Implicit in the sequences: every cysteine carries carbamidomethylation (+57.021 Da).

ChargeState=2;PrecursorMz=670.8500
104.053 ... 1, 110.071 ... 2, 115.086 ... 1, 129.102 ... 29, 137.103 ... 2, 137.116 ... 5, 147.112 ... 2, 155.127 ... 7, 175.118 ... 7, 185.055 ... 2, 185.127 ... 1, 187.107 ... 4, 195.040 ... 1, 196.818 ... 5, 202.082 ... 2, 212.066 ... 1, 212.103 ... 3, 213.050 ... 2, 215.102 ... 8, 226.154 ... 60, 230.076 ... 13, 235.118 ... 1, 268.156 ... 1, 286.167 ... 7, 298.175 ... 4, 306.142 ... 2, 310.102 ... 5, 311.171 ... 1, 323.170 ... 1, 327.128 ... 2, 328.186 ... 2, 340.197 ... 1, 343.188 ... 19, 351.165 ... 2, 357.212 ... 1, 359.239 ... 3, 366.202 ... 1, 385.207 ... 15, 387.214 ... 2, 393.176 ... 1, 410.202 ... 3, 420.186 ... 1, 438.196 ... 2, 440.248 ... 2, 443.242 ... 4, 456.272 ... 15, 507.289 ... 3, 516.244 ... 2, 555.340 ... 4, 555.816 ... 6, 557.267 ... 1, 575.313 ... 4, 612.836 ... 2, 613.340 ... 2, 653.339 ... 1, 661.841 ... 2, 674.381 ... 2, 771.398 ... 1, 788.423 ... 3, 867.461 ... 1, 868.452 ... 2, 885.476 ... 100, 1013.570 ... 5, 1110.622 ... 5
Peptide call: DNPKPNVSEALR with an M+1 precursor (probable)
Modified residues: none | Intensity explained: 62% | Backbone bonds with an ion: 9 of 11 | Protein: Alpha-ketoglutarate dehydrogenase component 4 (KGD4, P82909) | Position in protein: 30-41 | Protein's organism: Homo sapiens | Measured neutral mass: 1339.685 Da (M+1 peak)
Peak labels: y1 = 175.118, internal AL = 185.127, internal VS = 187.107, a2 = 202.082, b2-H2O = 212.066, internal NP = 212.103, b2-NH3 = 213.050, internal PK = 226.154, b2 = 230.076, b3-NH3 = 310.102, internal PNV = 311.171, b3 = 327.128, internal NPK = 340.197, y3 = 359.239, b4-NH3 = 438.196, y8++ = 443.242, y9++ = 507.289, y10++ = 555.816, y5 = 575.313, y11++ = 612.836, y11++ iso1 = 613.340, precursor-NH3++ = 661.841, y6 = 674.381, y7-NH3 = 771.398, y7 = 788.423, y8-H2O = 867.461, y8-NH3 = 868.452, y8 = 885.476, y9 = 1013.570, y10 = 1110.622

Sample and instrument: The analysed material came from Homo sapiens. The sample: strain: HEK293; material: cells; extract: total proteome; method: SILAC labelling; fraction: 02. Enzyme: trypsin. Fragmentation was done with HCD.